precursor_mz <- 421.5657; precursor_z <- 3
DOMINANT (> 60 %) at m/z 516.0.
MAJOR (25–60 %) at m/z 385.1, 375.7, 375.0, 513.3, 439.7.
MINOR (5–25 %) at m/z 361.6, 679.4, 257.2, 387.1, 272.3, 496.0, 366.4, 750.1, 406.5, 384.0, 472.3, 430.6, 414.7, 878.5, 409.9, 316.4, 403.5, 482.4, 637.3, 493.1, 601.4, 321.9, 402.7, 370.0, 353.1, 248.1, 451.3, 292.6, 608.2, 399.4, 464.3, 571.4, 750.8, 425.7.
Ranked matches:
#1 IHELDAAQLPR, almost certain, 99%
Chemical formula: C55H91N17O17 | Theoretical neutral mass: 1261.6779 Da | Precursor mass error: -2.1 ppm | Intensity explained: 40% | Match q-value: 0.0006 | Source protein: MetQ/NlpA family ABC transporter substrate-binding protein (Defa_07750, A0ABQ0E6L2) | Residues: 167-177 | Organism: Desulfovibrio falkowii | Neutral mass: 1261.675 Da | Order not shown by the fragments: H2-L4, P10-R11
Peak assignments: {"272.3": "y2", "385.1": "y3", "513.3": "y4", "257.2": "y4^2", "292.6": "y5^2", "384.0": "y10^3", "493.1": "b4", "608.2": "b5", "679.4": "b6", "375.7": "b7^2", "878.5": "b8", "439.7": "b8^2"}

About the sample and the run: The sample material stems from Desulfovibrio falkowii. The sample: strain: G11 (DSM 7057); material: cells; medium: heterotrophic (acetate/H2/CO2/sulphate); time: late exponential phase. Peptides were generated by digestion with trypsin. Instrument: LTQ Orbitrap; fragmentation: CID. Fragment masses are of low resolution, good to about 0.5 m/z.